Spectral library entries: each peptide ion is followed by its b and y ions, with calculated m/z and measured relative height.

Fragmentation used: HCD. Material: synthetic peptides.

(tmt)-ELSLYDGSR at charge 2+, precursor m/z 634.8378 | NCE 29
175.119	10	y1
319.172	100	y3
359.213	12	b1
434.199	2	y4
472.297	7	b2
559.329	7	b3
597.263	2	y5
672.413	16	b4
710.347	3	y6
797.379	7	y7
835.476	10	b5
910.463	11	y8
950.503	88	b6
1007.525	5	b7
1094.557	7	b8

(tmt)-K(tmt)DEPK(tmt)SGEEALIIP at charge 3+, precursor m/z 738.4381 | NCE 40
116.071	44	y1
229.155	12	y2
294.218	2	b1^2
351.731	14	b2^2
416.252	6	b3^2
587.428	4	b1
643.408	5	b5^2
686.924	3	b6^2
702.455	16	b2
715.435	2	b7^2
779.956	16	b8^2
831.498	10	b3
844.477	69	b9^2
879.996	100	b10^2
928.499	3	y9
936.538	51	b11^2
993.080	6	b12^2

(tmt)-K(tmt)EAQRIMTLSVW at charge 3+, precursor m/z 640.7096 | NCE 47
205.097	100	y1
294.218	9	b1^2
304.166	9	y2
358.739	32	b2^2
394.258	26	b3^2
458.287	57	b4^2
536.337	51	b5^2
587.428	15	b1
592.879	13	b6^2
658.400	25	b7^2
708.924	25	b8^2
716.471	13	b2
765.466	9	b9^2
787.508	13	b3
915.566	8	b4
1416.840	9	b8